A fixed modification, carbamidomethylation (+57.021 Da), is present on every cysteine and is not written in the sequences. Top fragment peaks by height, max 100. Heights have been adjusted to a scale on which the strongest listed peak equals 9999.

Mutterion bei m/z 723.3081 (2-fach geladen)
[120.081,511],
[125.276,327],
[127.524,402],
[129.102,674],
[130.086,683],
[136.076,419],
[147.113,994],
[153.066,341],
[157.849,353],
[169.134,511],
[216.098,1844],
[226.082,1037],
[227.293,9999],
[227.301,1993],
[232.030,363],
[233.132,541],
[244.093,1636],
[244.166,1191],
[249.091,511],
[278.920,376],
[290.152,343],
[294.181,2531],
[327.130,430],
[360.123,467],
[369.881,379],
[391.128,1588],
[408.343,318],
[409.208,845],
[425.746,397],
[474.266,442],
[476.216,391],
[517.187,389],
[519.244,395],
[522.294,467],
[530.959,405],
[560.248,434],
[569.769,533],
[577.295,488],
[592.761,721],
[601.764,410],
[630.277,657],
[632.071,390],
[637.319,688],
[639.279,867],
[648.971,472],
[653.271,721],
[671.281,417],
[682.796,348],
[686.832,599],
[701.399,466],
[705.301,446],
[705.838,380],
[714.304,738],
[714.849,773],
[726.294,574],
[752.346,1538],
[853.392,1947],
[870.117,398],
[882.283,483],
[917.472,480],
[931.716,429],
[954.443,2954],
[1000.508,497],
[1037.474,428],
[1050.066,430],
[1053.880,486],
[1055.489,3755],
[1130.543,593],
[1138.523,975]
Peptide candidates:
1. NEM(+15.99)TTTDDLDFK	confident
PTMs: oxidation on M3 | Precursor error: -0.8 ppm | Bond coverage: 10 of 11 | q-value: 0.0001 | Source protein: Inactive carboxypeptidase-like protein X2 (CPXM2, Q8N436) | Residues: 306-317 | Protein's organism: Homo sapiens | Observed mass: 1444.602 Da | Stretches of unproven order: N1-E2
Matched peaks: 1055.489 is y(9), 954.443 is y(8), 294.181 is y(2), 853.392 is y(7), 216.098 is a(2), 244.093 is b(2), 391.128 is b(3), 752.346 is y(6), 226.082 is b(2)-H2O, 147.113 is y(1), 1138.523 is y(10)-CH4SO, 409.208 is y(3), 714.304 is precursor-H2O^2, 592.761 is y(10)-H2O^2, 637.319 is y(5), 130.086 is y(1)-NH3, 129.102 is y(1)-H2O, 630.277 is b(6)-CH4SO, 569.769 is y(10)-CH4SO^2, 120.081 is F immonium, 249.091 is internal-M(+15.99)T, 522.294 is y(4), 327.130 is b(3)-CH4SO, 1037.474 is y(9)-H2O, 601.764 is y(10)^2, 519.244 is y(9)-H2O^2

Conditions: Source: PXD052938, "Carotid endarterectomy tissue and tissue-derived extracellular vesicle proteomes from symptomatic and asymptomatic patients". Species sampled: Homo sapiens. Cleaved with trypsin. Fragmentation by HCD; spectra measured on Orbitrap Exploris 480.